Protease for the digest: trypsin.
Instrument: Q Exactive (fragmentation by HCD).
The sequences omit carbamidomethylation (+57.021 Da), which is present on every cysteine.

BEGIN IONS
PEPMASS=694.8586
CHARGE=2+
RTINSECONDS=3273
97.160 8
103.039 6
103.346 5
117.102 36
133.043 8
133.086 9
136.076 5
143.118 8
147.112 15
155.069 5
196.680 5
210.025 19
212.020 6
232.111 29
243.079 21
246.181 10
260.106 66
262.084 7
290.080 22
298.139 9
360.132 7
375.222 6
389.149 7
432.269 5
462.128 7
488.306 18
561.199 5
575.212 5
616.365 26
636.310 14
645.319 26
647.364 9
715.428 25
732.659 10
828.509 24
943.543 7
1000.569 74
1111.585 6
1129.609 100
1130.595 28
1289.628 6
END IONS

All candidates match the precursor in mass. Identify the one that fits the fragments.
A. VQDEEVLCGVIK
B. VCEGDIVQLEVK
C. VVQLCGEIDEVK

B
The number of matched b and y ions is 3 for A, 15 for B and 5 for C.

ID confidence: very high
Labelled peaks: [(147.112, "y1"), (246.181, "y2"), (375.222, "y3"), (488.306, "y4"), (616.365, "y5"), (715.428, "y6"), (828.509, "y7"), (943.543, "y8"), (1000.569, "y9"), (1129.609, "y10"), (1289.628, "y11"), (645.319, "y11++"), (260.106, "b2"), (389.149, "b3"), (561.199, "b5"), (1111.585, "y10-H2O"), (636.310, "y11-H2O++"), (232.111, "a2"), (262.084, "internal CE-CO"), (290.080, "internal CE"), (462.128, "internal CEGD"), (133.043, "C(cam) immonium")]